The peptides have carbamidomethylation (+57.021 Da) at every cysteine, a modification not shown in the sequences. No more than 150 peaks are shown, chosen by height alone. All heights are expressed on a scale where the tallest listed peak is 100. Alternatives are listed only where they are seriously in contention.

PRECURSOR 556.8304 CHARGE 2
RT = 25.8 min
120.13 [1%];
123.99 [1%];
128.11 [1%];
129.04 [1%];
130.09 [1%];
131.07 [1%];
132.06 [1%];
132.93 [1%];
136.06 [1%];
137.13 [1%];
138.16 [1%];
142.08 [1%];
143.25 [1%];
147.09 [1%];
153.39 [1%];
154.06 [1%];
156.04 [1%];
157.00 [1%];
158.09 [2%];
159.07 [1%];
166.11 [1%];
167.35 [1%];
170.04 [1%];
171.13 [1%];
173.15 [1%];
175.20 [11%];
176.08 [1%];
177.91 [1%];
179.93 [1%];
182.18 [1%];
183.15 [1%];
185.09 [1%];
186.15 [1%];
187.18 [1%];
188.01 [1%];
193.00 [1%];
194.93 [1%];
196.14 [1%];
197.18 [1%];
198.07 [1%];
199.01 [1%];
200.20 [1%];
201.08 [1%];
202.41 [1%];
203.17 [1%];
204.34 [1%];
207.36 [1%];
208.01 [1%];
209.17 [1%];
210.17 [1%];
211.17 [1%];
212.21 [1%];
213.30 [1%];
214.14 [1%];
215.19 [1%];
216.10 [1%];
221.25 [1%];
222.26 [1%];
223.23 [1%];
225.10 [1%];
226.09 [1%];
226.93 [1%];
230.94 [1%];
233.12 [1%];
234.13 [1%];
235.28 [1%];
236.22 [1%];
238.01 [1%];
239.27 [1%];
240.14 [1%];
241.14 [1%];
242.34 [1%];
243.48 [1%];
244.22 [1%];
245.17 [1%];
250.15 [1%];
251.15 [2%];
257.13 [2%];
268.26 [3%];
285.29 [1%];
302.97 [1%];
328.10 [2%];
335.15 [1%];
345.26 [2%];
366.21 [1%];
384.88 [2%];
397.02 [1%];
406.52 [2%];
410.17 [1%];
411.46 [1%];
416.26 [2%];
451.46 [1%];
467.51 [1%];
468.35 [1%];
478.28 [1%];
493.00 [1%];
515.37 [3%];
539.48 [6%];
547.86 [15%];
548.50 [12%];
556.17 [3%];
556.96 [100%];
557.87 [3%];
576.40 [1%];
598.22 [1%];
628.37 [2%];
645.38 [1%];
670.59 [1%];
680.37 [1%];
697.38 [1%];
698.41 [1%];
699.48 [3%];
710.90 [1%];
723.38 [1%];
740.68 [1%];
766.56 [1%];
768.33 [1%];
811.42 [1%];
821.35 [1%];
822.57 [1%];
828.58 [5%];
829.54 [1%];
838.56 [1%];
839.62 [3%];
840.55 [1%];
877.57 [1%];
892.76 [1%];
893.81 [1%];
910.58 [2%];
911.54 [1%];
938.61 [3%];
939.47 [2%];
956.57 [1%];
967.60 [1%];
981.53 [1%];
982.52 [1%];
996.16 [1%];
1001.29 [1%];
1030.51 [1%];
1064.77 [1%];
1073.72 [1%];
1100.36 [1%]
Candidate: QREAIVAAVR
Chance of being right: 99%
Alternative assignments: none found
Formula: C47H85N17O14
Calculated monoisotopic mass: 1111.6462 Da
Mass error: +0.1 ppm
Matched intensity: 28%
Bonds covered: 9 of 9
Precursor neutral mass: 1111.646 Da
Residues whose order the peaks leave open: none
Fragment assignments:
158.09: y1-NH3
175.20: y1
268.26: b2-NH3
285.29: b2
345.26: y3
384.88: b7 2+
416.26: y4
468.35: b4-NH3
493.00: y9 2+
515.37: y5
547.86: parent-H2O 2+
628.37: y6
680.37: b6-NH3
697.38: b6
699.48: y7
822.57: b8-NH3
828.58: y8
829.54: y8 M+1
839.62: b8
840.55: b8 M+1
910.58: a9
938.61: b9
939.47: b9 M+1
967.60: y9-NH3

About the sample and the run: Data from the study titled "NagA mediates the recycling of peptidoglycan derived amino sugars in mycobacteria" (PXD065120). Origin (species): Mycolicibacterium smegmatis. Sample details: material: whole cells; medium: Middlebrook 7H9; time: mid-exponential phase (OD600 0.8); genotype: wild type. The proteins had been digested by trypsin. MS instrument: Orbitrap Fusion. Fragment m/z values are accurate only to about 0.5.